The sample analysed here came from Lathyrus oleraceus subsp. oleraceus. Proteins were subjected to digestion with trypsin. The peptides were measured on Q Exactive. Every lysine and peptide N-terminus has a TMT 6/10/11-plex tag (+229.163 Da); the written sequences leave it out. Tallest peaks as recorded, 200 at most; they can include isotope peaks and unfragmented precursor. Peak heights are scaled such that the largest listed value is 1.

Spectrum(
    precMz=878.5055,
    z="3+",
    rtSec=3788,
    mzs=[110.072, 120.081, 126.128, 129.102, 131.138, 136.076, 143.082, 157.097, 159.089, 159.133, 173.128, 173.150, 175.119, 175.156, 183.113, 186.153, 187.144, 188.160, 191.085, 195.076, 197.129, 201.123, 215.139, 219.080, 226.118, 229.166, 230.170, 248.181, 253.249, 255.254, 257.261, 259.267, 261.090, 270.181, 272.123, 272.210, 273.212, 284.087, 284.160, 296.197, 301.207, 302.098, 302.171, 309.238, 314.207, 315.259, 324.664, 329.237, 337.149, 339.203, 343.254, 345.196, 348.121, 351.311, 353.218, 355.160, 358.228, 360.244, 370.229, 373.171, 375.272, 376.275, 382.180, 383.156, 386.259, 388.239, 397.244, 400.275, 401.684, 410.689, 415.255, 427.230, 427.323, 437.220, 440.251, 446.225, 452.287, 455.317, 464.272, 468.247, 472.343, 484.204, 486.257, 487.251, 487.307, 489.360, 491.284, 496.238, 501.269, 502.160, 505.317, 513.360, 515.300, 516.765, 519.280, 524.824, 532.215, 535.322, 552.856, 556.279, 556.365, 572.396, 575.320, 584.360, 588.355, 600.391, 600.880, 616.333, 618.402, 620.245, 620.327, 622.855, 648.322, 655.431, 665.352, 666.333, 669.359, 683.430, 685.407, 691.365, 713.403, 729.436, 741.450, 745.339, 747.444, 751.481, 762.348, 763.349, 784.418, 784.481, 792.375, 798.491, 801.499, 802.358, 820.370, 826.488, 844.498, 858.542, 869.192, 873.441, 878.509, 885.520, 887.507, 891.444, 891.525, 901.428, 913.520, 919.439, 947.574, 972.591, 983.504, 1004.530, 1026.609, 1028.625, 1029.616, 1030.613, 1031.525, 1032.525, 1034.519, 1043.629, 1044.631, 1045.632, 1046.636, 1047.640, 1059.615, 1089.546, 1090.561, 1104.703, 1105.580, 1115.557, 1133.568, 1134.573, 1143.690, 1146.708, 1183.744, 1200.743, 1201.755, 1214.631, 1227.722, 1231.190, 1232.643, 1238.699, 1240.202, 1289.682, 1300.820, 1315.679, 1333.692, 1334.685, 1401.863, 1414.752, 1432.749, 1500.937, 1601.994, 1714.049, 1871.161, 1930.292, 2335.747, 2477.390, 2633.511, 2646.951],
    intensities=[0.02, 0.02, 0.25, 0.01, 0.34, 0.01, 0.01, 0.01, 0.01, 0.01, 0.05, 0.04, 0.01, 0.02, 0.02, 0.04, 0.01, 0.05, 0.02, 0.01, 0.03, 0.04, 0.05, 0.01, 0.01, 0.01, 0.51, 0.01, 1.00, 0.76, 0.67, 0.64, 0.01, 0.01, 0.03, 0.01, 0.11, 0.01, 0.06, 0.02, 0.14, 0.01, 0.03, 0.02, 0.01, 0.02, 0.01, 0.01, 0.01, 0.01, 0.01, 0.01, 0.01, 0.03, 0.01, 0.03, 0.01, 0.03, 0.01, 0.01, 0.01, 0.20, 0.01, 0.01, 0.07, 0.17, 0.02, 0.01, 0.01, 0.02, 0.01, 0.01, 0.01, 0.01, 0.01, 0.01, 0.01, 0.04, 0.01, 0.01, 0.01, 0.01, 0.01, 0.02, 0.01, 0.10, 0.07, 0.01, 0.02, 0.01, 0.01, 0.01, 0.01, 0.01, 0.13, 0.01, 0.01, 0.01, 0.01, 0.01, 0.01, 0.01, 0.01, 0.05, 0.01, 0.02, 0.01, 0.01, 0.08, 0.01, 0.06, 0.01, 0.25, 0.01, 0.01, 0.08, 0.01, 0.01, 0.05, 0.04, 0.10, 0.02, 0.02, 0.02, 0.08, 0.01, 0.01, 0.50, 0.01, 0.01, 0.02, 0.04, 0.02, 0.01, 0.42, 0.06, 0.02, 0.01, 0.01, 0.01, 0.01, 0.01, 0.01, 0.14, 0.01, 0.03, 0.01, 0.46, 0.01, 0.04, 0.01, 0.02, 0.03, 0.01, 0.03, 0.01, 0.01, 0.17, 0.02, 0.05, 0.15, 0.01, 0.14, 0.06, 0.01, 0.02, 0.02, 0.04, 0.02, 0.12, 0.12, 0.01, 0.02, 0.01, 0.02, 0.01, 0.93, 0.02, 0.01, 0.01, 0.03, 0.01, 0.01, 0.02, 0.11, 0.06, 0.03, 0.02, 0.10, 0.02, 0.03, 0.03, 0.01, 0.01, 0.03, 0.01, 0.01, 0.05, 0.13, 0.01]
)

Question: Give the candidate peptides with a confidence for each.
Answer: ASMEN[Deamidated]GVLTVTVPKEEIK
Confidence: 0.99

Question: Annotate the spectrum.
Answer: y1 (376.275), y2 (489.360), y3 (618.402), y4 (747.444), y5 (1104.703), y5 2+ (552.856), y6 (1201.755), y7 (1300.820), y8 (1401.863), y9 (1500.937), y10 (1601.994), y10 2+ (801.499), y13 (1871.161), b1 (301.207), b2 (388.239), b3 (519.280), b4 (648.322), b5 (763.349), b6 (820.370), b7 (919.439), b8 (1032.525), b9 (1133.568), b10 (1232.643), b11 (1333.692), b12 (1432.749), y3-H2O (600.391), y4-H2O (729.436), y6-H2O (1183.744), b2-H2O (370.229), b3-H2O (501.269), b5-H2O (745.339), b6-H2O (802.358), b7-H2O (901.428), b9-H2O (1115.557), b10-H2O (1214.631), b11-H2O (1315.679), b12-H2O (1414.752), a1 (273.212), a2 (360.244), a3 (491.284), a4 (620.327), a6 (792.375), a7 (891.444), a8 (1004.530), a9 (1105.580), precursor 3+ (878.509), precursor (2633.511), int. GV-CO (129.102), int. GV (157.097), int. TV-CO (173.128), int. TV-H2O (183.113), int. LT-CO (187.144), int. SM-CO (191.085), int. VP (197.129), int. TV (201.123), int. LT (215.139), int. SM (219.080), int. ME (261.090), int. GVL (270.181), int. N[Deamidated]GV (272.123), int. EN[Deamidated]G-H2O (284.087), int. TVT-H2O (284.160), int. VLT-H2O (296.197), int. EN[Deamidated]G (302.098), int. TVT (302.171), int. VLT (314.207), int. SME (348.121), int. VTVP (397.244), int. LTVT (415.255), int. PK-CO (427.323), int. PK (455.317), int. KE (487.307), int. PKE (584.360), int. TVPK (655.431), int. VPKE (683.430), int. PKEE (713.403), int. PKEEI (826.488), tag ion (230.170), reporter ion (126.128), reporter ion (131.138), b9 13C (1134.573), b11 13C (1334.685)

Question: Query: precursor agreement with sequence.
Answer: The calculated m/z equals 878.5061; accordingly, the error equals -0.7 ppm.

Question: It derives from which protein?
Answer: 18.1 kDa class I heat shock protein (HSP18.1, P19243, Pisum sativum), residues 130 to 147 (not unique: other genes encoding it, 3).

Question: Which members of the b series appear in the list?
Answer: b1, b2, b3, b4, b5, b6, b7, b8, b9, b10, b11 and b12.

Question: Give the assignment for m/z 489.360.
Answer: The peak at m/z 489.360 is the ion y2, which here means the last 2 residues (IK), charge 1+.